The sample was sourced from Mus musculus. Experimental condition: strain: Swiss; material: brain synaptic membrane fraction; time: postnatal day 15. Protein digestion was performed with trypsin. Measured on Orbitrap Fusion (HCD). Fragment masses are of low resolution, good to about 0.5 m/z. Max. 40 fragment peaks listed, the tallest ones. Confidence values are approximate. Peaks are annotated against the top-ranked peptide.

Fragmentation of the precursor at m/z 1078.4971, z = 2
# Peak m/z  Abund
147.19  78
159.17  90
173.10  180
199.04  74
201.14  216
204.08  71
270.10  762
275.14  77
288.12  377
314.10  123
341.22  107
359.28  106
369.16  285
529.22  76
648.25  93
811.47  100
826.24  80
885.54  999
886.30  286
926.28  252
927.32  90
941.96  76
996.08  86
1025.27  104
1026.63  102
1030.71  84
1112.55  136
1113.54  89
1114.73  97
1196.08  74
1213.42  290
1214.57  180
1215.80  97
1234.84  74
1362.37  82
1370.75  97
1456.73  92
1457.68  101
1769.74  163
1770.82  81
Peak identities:
  147.19 y1
  275.14 y2
  648.25 y5
  811.47 y6
  926.28 y7
  1025.27 y8
  1112.55 y9
  1213.42 y10
  1456.73 y13
  1769.74 y16
  885.54 y16^2+
  201.14 b2
  288.12 b3
  270.10 b3-H2O
  369.16 b4-H2O
  826.24 b9-H2O
  173.10 a2
  359.28 a4
  927.32 y7 isotope
  1214.57 y10 isotope
  1457.68 y13 isotope
  1770.82 y16 isotope
Sequence: SLSVPTDSGVTSVDYDEEQK
Confidence: 99%
Modified residues: none
Elemental formula: C90H142N22O39
Error: -0.4 ppm
Matched intensity: 73%
Taxon: Mus musculus
Precursor neutral mass: 2154.980 Da